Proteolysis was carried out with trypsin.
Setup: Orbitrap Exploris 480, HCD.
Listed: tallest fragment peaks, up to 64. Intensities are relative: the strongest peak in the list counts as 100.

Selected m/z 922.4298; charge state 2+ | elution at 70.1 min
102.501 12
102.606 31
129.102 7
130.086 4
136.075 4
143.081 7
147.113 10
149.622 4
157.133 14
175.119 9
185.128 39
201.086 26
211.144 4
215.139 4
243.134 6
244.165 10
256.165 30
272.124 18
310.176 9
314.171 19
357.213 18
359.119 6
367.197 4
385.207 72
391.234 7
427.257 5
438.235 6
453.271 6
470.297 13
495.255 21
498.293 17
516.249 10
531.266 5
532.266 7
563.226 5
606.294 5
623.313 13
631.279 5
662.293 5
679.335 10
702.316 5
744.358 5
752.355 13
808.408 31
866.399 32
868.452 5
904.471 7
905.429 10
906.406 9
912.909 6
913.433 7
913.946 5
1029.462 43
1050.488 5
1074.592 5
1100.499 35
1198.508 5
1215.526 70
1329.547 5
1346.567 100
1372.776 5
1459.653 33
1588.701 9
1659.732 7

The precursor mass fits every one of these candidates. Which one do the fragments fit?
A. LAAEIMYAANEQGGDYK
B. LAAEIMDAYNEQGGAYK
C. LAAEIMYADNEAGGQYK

B
The number of matched b and y ions is 11 for A, 19 for B and 16 for C.

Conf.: 0.99
Peak assignments:
| m/z | ion |
|---|---|
| 129.102 | y(1)-H2O |
| 130.086 | y(1)-NH3 |
| 136.075 | imm Y |
| 143.081 | internal AA |
| 147.113 | y(1) |
| 157.133 | a(2) |
| 185.128 | b(2) |
| 201.086 | internal AE |
| 215.139 | internal EI-CO |
| 243.134 | internal EI |
| 256.165 | b(3) |
| 272.124 | internal AAE |
| 310.176 | y(2) |
| 314.171 | internal AEI |
| 357.213 | a(4) |
| 367.197 | b(4)-H2O |
| 385.207 | b(4) |
| 438.235 | y(4) |
| 470.297 | a(5) |
| 495.255 | y(5) |
| 498.293 | b(5) |
| 623.313 | y(6) |
| 744.358 | b(7) |
| 752.355 | y(7) |
| 866.399 | y(8) |
| 1029.462 | y(9) |
| 1100.499 | y(10) |
| 1198.508 | y(11)-NH3 |
| 1215.526 | y(11) |
| 1329.547 | y(12)-NH3 |
| 1346.567 | y(12) |
| 1459.653 | y(13) |
| 1588.701 | y(14) |
| 1659.732 | y(15) |